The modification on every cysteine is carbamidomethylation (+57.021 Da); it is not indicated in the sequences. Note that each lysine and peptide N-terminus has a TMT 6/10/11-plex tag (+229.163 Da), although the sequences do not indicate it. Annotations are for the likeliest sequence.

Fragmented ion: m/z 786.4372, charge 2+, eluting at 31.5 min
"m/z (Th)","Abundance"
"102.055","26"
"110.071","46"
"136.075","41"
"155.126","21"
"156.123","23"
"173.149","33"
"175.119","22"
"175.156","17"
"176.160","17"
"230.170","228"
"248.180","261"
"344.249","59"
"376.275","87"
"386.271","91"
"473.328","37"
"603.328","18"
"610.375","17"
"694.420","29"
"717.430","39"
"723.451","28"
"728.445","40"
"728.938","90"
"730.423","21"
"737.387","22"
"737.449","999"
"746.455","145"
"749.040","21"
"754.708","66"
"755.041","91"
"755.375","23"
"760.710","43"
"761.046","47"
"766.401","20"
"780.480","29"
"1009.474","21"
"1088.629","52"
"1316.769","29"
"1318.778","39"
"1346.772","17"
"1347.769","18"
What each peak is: y1 +K 376.28 | y3 +FS 610.38 | y5 +GI 780.48 | b1 +R 386.27 | y9-H3PO4 1088.63 | b5-H3PO4 694.42 | parent-H3PO4^2 737.45 | tag ion 230.17
Sequence: RPAAS(ph)GIFSK [99%]
Calculated mass: 1570.8638 Da
Precursor mass error: -2.5 ppm
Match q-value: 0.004
Observed mass: 1570.860 Da

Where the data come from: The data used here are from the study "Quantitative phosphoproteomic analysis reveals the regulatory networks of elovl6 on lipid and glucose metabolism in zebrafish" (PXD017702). Material from Danio rerio was analysed. The study asks how loss of the fatty acid elongase elovl6 rewires lipid and glucose metabolism in zebrafish liver. Livers of wild-type and elovl6 knockout fish (three fish pooled per sample, three samples per genotype) were analysed by transcriptomics, TMT proteomics and TMT phosphoproteomics. These runs are high-pH fractions of one TMT-labelled, phosphopeptide-enriched pool holding both genotypes. Protease used: trypsin. Recorded with HCD fragmentation (instrument: Q Exactive Plus).